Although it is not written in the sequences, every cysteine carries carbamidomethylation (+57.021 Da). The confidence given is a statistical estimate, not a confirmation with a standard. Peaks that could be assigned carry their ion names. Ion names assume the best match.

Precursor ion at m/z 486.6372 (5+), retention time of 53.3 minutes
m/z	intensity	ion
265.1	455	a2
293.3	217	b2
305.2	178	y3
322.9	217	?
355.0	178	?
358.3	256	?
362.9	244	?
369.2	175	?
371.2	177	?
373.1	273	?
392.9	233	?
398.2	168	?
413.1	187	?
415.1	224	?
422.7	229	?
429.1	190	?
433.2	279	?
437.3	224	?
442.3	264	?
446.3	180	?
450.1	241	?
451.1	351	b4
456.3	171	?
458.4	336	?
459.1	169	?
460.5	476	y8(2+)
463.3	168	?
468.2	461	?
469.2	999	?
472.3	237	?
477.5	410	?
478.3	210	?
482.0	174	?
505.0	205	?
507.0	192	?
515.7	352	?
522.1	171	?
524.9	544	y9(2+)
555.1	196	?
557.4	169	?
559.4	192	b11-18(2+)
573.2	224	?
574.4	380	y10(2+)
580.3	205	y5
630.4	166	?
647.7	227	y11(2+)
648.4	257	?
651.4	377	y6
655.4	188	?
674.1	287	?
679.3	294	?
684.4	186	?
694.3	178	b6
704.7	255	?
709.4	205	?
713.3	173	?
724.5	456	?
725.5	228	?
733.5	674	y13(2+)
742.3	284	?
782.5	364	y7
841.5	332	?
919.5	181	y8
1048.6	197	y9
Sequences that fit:
- YETGDKNGVGNFVEHMAFKGTK [99%]
PTMs: none; Error: +0.6 ppm; Bond coverage: 12 of 21; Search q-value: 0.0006; From protein: Cytochrome b-c1 complex subunit 1, mitochondrial (UQCRC1, A0A6J0TZD8); Position in protein: 83-104; Organism: Pogona vitticeps; Order taken from the database: Y1-E2, T3-G4, D5-K6, N7-V9, G10-N11, F18-K19, G20-K22

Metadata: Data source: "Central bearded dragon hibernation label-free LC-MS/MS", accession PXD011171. Biological source: Pogona vitticeps. enzyme=trypsin. Run on Orbitrap Fusion Lumos. MS2 resolution: low (0.5 m/z tolerance).